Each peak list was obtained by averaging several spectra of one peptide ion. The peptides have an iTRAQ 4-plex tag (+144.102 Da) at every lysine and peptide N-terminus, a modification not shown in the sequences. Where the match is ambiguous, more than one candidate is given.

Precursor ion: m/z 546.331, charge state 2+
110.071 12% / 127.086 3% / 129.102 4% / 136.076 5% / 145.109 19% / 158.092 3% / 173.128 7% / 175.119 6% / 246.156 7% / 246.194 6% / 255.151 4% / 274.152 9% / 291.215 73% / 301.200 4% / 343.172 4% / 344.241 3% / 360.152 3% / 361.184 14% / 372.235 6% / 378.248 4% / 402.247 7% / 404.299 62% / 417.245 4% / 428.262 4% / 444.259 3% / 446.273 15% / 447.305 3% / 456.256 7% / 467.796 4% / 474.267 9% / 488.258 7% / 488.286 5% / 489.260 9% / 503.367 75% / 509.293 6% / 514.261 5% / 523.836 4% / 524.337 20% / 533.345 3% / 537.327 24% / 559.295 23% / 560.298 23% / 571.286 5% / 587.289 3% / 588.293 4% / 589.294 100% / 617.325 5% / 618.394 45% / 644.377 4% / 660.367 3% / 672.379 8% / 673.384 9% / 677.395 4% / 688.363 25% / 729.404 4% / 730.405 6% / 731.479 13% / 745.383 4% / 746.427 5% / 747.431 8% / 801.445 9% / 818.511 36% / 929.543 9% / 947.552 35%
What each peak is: 291.215 = y1 +K, 404.299 = y2 +L, 503.367 = y3 +V, 618.394 = y4 +D, 731.479 = y5 +I, 818.511 = y6 +S, 274.152 = b1 +E, 361.184 = b2 +S, 474.267 = b3 +I, 589.294 = b4 +D, 688.363 = b5 +V, 801.445 = b6 +L, 343.172 = b2-H2O, 456.256 = b3-H2O, 571.286 = b4-H2O, 246.156 = a1, 446.273 = a3, 660.367 = a5, 537.327 = p-H2O²⁺, 145.109 = intact tag
Interpretation: ESIDVLK
Reliability: 0.99
Close rivals: none
Intensity explained: 64%
Backbone bonds with an ion: 6 of 6

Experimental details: Sample organism: Plasmodium falciparum. Fragmentation method: HCD.